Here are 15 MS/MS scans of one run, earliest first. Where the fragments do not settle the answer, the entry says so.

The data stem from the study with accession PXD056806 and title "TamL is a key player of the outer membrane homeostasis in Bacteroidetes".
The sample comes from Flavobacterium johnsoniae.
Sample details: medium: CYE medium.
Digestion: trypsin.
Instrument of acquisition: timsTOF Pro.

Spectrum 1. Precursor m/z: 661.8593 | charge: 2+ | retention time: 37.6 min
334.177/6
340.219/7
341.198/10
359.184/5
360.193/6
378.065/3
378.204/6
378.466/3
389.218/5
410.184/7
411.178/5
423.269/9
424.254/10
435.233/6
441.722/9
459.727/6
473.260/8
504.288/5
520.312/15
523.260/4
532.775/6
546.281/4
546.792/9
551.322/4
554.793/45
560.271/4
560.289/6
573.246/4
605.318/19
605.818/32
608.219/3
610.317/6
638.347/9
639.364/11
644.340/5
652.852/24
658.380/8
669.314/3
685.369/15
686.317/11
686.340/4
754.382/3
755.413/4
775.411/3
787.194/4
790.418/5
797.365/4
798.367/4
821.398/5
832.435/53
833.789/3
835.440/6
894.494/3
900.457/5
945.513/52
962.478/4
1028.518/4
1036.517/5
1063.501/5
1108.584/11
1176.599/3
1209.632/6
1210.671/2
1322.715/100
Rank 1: LTYLGHSQYLK [99%]
Matched intensity: 61%
Organism: Flavobacterium johnsoniae
Peptide ends: one end was not made by the enzyme
Marked peaks:
  334.177 b6-H2O^2
  360.193 b3-H2O
  378.204 b3
  423.269 y3
  441.722 b8-H2O^2
  473.260 y8^2
  523.260 b9-H2O^2
  546.281 y9-NH3^2
  551.322 y4
  554.793 y9^2
  605.318 y10^2
  638.347 y5
  652.852 p-H2O^2
  685.369 b6
  754.382 b7-H2O
  775.411 y6
  832.435 y7
  900.457 b8
  945.513 y8
  1108.584 y9
  1176.599 b10
  1209.632 y10
  1322.715 p

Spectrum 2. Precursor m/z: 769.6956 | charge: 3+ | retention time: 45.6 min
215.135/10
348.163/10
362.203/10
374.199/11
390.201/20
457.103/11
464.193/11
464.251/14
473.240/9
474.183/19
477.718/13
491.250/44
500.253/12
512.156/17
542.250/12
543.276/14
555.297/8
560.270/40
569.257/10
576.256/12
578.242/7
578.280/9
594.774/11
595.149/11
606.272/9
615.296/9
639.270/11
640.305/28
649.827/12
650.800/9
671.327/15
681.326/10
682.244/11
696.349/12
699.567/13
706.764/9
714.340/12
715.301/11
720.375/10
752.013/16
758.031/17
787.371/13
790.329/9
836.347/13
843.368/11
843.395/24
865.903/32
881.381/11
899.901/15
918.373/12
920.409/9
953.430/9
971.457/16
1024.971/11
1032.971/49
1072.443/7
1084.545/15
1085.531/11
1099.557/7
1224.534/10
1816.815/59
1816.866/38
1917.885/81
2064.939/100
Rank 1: ELFTSSSEENVIQGSQEGHTK [90%]
Matched intensity: 49%
Organism: Flavobacterium johnsoniae
Peptide ends: one end was not made by the enzyme
Marked peaks:
  215.135 a2
  362.203 a3
  390.201 b3
  473.240 b4-H2O
  477.718 y9-NH3^2
  491.250 b4
  560.270 b5-H2O
  578.280 b5
  681.326 y6-H2O
  843.395 y8
  881.381 b8
  899.901 y17-H2O^2
  953.430 y9-H2O
  971.457 y9
  1032.971 y19^2
  1084.545 y10
  1816.815 y17
  1917.885 y18
  2064.939 y19

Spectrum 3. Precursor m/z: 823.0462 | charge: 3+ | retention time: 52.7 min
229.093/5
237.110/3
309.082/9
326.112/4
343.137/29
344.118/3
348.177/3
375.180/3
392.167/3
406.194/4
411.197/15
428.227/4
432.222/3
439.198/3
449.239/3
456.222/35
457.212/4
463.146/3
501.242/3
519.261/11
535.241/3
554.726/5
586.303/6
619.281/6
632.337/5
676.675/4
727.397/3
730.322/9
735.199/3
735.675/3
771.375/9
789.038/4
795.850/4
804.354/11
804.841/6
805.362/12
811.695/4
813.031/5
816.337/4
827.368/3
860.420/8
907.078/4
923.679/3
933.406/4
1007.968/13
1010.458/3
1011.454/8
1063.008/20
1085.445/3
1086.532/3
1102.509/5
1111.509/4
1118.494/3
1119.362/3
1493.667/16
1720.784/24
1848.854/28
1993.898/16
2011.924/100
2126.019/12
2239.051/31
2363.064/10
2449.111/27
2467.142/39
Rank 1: NNNIYQLNPYMTTEANHNTSK [99%]
Matched intensity: 68%
Organism: Flavobacterium johnsoniae
Peptide ends: one end was not made by the enzyme
Marked peaks:
  229.093 b2
  326.112 b3-NH3
  343.137 b3
  392.167 int(PYM)
  428.227 a4
  439.198 b4-NH3
  449.239 y4
  456.222 b4
  501.242 y9^2
  519.261 int(NIYQ)
  586.303 y5
  619.281 b5
  730.322 b6-NH3
  771.375 y7
  795.850 y14-NH3^2
  804.354 y14^2
  860.420 b7
  1063.008 y18^2
  1102.509 y10
  1111.509 y19-NH3^2
  1493.667 y13
  1720.784 y15
  1848.854 y16
  1993.898 y17-H2O
  2011.924 y17
  2239.051 y19
  2467.142 p

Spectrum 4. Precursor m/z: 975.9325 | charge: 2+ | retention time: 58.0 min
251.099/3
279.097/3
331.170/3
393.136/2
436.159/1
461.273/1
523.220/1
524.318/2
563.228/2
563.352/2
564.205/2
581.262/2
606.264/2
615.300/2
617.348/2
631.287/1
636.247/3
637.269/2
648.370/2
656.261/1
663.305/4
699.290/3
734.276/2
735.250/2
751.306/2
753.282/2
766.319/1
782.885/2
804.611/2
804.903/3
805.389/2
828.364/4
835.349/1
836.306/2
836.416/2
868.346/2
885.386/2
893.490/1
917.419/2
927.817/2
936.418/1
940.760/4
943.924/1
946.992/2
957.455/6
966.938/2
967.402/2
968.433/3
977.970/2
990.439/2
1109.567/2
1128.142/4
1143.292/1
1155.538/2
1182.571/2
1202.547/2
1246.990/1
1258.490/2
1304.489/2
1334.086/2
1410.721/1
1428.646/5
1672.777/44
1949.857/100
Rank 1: YDPFNNN(+0.98)QM(+15.99)YSVNSIK [35%]; or YDPFNNNQ(+0.98)M(+15.99)YSVNSIK [25%]
The site of the modification is ambiguous.
Marked peaks for the leading candidate:
  251.099 a2
  279.097 b2
  461.273 y4
  523.220 b4
  637.269 b5
  734.276 b6-NH3
  751.306 b6
  828.364 y14-NH3^2
  885.386 y15-H2O^2
  966.938 p-H2O^2
  1304.489 b10
  1428.646 y12
  1672.777 y14

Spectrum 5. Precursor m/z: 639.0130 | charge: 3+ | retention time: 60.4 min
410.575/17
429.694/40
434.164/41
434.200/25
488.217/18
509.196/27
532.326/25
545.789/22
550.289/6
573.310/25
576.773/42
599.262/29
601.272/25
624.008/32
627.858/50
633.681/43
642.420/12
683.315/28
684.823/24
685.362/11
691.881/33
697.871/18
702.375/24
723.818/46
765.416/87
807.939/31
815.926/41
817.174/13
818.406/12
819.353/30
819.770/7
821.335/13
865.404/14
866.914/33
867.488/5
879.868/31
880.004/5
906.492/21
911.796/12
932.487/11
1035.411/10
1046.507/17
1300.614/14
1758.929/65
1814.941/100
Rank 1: VGGATFQIPMQ(+0.98)IRPDRK [75%]
Marked peaks:
  627.858 y10^2
  691.881 y11^2
  765.416 y12^2
  1758.929 y15

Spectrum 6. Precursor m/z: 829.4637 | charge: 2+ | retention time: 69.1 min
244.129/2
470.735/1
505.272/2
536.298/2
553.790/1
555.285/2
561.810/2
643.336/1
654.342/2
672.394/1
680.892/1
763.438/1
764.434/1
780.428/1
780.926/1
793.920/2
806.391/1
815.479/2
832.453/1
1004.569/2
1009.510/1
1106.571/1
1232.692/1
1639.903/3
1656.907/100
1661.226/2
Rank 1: VT(-18.01)DKEVQINIFEIK [25%]; or VTD(-18.01)KEVQINIFEIK [10%]
The site of the modification is ambiguous.
Marked peaks for the leading candidate:
  505.272 b9^2
  536.298 y4
  555.285 b5
  561.810 b10^2
  654.342 b6
  672.394 y11-NH3^2
  680.892 y11^2
  763.438 y6
  1004.569 y8
  1232.692 y10

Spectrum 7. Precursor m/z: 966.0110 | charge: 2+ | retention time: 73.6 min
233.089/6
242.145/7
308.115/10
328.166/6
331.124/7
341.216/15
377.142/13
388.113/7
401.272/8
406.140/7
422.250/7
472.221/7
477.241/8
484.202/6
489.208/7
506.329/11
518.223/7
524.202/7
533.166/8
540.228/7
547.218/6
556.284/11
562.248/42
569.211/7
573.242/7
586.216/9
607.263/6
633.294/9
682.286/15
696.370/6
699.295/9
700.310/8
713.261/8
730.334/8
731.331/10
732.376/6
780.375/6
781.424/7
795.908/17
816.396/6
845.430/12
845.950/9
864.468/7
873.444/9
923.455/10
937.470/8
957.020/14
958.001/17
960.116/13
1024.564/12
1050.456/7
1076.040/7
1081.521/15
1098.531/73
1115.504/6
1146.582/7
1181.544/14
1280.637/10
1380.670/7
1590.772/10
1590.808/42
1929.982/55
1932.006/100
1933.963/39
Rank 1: unknown

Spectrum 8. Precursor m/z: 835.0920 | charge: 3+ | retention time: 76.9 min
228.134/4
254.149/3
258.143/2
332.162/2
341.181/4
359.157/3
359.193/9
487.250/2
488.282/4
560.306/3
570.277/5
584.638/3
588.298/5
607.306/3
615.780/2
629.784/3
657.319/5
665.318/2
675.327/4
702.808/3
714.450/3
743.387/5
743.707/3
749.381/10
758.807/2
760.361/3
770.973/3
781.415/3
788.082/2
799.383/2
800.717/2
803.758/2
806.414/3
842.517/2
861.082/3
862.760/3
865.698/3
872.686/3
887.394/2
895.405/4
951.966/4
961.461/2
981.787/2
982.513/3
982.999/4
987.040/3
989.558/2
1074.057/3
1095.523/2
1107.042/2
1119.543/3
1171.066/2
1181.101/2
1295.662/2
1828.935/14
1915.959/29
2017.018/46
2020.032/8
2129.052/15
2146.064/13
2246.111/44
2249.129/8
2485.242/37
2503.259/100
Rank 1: SGITQTSSINSHDWFGALINLNK [90%]
Matched intensity: 63%
Organism: Flavobacterium johnsoniae
Peptide ends: one end was not made by the enzyme
Marked peaks:
  228.134 int(IN)
  258.143 b3
  341.181 b4-H2O
  359.193 b4
  487.250 b5
  488.282 y4
  560.306 a6
  570.277 b6-H2O
  588.298 b6
  657.319 b7-H2O
  675.327 b7
  714.450 y6
  749.381 y13-NH3^2
  806.414 y14-NH3^2
  842.517 y8
  895.405 b17^2
  951.966 b18^2
  1828.935 y16
  1915.959 y17
  2017.018 y18
  2246.111 y20
  2503.259 p

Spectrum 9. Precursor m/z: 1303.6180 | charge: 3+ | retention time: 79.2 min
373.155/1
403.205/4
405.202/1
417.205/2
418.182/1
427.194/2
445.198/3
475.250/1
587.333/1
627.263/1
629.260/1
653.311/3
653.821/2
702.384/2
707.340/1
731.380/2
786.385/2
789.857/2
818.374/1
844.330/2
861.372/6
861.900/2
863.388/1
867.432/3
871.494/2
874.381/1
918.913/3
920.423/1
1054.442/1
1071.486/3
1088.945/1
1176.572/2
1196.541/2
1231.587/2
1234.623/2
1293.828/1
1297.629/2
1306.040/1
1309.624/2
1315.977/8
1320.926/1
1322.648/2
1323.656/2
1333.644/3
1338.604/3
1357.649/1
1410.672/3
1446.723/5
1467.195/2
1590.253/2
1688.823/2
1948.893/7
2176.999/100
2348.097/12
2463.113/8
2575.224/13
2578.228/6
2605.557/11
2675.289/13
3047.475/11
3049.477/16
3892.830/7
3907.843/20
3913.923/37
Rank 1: GNSSVSNSQPLYVIDGIPMLNSGSGQPNDTFGSLAGGNR with an M+1 precursor [85%]
Matched intensity: 53%
Organism: Flavobacterium johnsoniae
Marked peaks:
  403.205 y4
  427.194 b5-H2O
  445.198 b5
  587.333 y6
  629.260 b7-NH3
  653.311 y13^2
  731.380 y8
  844.330 b9-NH3
  861.372 b9
  1071.486 b11
  1231.587 y25^2
  1297.629 p-NH3^3
  1333.644 b13
  1410.672 y28-NH3^2
  1446.723 b14
  1467.195 y29-NH3^2
  1688.823 y33^2
  1948.893 y20
  2176.999 y22
  2575.224 y26
  3047.475 y30
  3907.843 p

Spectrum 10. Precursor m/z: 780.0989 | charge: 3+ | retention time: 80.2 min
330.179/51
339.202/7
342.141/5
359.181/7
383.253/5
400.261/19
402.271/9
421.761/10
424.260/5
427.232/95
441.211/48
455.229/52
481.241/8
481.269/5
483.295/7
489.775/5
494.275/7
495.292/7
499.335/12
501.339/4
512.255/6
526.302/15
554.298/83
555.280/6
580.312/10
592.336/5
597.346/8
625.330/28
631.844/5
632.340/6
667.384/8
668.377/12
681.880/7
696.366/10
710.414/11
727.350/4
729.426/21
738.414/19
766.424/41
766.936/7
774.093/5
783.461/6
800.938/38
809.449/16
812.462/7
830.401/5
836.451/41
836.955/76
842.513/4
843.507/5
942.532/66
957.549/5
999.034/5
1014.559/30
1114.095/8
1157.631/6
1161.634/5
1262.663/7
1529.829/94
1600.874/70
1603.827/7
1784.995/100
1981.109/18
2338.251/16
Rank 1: LD(-18.01)FPVLAAPAVTFGDITEVPKR [85%]
Matched intensity: 78%
Organism: Flavobacterium johnsoniae
Marked peaks:
  330.179 a3
  339.202 int(APAV)
  400.261 y3
  421.761 y7^2
  427.232 a4
  441.211 int(D(-18.01)FPV)
  455.229 b4
  499.335 y4
  526.302 a5
  554.298 b5
  631.844 y11^2
  632.340 y11^2+i
  667.384 b6
  729.426 y6
  738.414 b7
  774.093 p-H2O^3
  800.938 y15^2
  809.449 b8
  836.451 y16^2
  836.955 y16^2+i
  842.513 y7
  942.532 y18^2
  957.549 y8
  1014.559 y9
  1161.634 y10
  1262.663 y11
  1529.829 y14
  1600.874 y15
  1784.995 y17
  1981.109 y19

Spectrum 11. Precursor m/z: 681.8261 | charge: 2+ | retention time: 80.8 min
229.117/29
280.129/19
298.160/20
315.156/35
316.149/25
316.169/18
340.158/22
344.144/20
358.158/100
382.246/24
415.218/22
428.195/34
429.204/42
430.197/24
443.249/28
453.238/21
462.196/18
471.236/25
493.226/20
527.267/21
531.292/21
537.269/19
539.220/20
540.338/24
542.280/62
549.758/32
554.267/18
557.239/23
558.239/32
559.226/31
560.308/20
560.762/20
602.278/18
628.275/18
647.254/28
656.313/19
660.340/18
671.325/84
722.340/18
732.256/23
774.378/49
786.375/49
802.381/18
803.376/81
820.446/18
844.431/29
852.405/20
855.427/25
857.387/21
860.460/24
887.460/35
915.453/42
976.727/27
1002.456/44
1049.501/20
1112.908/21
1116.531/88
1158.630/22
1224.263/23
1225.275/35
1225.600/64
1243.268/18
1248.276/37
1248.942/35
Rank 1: LDEIAEMLNSIN(+0.98) [45%]; or LDEIAEMLNSIN with an M+1 precursor [25%]; or LDEIAEMLN(+0.98)SIN [25%]
Marked peaks for the leading candidate:
  229.117 b2
  316.149 y3-H2O
  358.158 b3
  430.197 y4-H2O
  443.249 a4
  453.238 b4-H2O
  471.236 b4
  542.280 b5
  671.325 b6
  802.381 b7
  803.376 y7-H2O
  915.453 b8
  1116.531 b10

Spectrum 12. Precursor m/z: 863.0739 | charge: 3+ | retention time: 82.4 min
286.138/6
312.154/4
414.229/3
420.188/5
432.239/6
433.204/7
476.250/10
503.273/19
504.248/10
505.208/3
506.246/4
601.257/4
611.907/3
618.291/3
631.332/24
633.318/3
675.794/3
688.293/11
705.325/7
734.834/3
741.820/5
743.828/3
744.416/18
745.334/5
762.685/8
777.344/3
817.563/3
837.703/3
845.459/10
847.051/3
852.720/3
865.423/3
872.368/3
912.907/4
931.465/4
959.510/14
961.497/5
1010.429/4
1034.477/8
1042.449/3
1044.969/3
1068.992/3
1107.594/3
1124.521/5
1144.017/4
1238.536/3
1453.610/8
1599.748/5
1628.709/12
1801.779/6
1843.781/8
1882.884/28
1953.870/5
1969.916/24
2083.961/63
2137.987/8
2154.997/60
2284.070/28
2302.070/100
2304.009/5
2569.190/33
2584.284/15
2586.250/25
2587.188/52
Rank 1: DGIFANSPWIDENFNTIQAWAR, carrying a sodium ion in place of a proton (+21.982 Da) at an undetermined site [90%]
Marked peaks:
  286.138 b3
  414.229 y7-H2O^2
  420.188 int(FANS)
  432.239 y3
  433.204 b4
  476.250 a5
  503.273 y4
  504.248 b5
  505.208 int(ENFN)
  601.257 b6-NH3
  618.291 b6
  631.332 y5
  688.293 b7-NH3
  705.325 b7
  734.834 y12-H2O^2
  743.828 y12^2
  744.416 y6
  845.459 y7
  959.510 y8
  1068.992 y18-H2O^2
  1238.536 b11
  1599.748 y13
  1628.709 b14
  1843.781 b16
  1882.884 y15
  1969.916 y16
  2083.961 y17
  2137.987 b19-H2O
  2154.997 y18
  2284.070 y19-H2O
  2302.070 y19
  2587.188 p

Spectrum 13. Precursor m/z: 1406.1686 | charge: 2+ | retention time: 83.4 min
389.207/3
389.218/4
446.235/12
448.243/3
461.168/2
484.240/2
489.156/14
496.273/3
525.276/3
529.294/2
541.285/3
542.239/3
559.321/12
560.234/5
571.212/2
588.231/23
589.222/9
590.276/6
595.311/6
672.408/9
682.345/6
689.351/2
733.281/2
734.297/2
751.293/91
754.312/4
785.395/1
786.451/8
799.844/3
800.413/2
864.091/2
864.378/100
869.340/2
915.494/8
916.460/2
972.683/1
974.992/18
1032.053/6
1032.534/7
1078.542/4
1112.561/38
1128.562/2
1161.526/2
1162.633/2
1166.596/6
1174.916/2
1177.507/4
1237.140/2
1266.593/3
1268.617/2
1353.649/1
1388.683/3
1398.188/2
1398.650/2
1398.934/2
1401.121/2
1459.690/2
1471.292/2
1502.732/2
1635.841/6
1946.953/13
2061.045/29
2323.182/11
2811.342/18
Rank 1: (-18.01)-EDDFVYLPTDPLASTSYENILGGNAK [75%]
Marked peaks:
  389.218 y4
  446.235 y5
  461.168 a4
  489.156 b4
  559.321 y6
  560.234 a5
  588.231 b5
  595.311 int(PTDPLA)
  672.408 y7
  733.281 b6-H2O
  751.293 b6
  786.451 y8
  864.378 b7
  915.494 y9
  1078.542 y10
  1112.561 y21^2
  1177.507 b10
  1353.649 y13
  2061.045 y20
  2323.182 y22
  2811.342 p

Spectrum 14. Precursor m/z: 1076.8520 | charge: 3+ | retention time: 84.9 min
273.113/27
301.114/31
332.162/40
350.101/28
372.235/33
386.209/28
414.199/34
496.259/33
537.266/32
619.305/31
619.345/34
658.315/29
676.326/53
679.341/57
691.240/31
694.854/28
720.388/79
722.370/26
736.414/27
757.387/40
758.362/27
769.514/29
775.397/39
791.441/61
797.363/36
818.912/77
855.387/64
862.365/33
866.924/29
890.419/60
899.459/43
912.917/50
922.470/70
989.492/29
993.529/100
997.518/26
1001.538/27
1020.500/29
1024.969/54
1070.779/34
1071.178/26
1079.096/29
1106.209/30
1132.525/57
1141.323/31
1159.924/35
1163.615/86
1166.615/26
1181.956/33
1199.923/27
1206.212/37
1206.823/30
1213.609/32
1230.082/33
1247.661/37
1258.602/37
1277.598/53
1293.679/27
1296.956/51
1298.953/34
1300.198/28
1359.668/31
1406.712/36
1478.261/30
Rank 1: EVGLNYVDLDGTVGC(+57.02)MVN(+0.98)GAGLAMATMDLIK [80%]
Marked peaks:
  301.114 int(N(+0.98)GAG)
  619.345 y5
  658.315 b6-H2O
  676.326 b6
  694.854 y14-H2O^2
  720.388 y6
  757.387 b7-H2O
  758.362 b7-NH3
  775.397 b7
  791.441 y7
  818.912 y16^2
  890.419 b8
  922.470 y8
  993.529 y9
  1071.178 p-NH3^3
  1163.615 y11
  1258.602 b12-H2O
  1406.712 y14

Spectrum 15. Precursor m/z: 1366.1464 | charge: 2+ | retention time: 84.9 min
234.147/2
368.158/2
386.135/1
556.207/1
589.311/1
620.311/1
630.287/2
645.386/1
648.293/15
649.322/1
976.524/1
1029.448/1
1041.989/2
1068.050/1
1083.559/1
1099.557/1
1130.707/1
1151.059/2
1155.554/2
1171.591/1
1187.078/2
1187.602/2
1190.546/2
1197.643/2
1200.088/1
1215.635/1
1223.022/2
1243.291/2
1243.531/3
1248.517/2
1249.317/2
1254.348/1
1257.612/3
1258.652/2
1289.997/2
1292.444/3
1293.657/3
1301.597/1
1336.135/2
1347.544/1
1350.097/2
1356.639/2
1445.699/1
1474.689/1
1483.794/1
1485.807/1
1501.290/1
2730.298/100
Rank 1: DAFSNLPADDN(+0.98)SLISSSVSGSWVFSK [40%]; or DAFSN(+0.98)LPADDNSLISSSVSGSWVFSK [10%]
The site of the modification is ambiguous.
Marked peaks for the leading candidate:
  234.147 y2
  630.287 b6-H2O
  1083.559 y10
  1248.517 b12
  1257.612 y12
  1474.689 b14
  1483.794 y14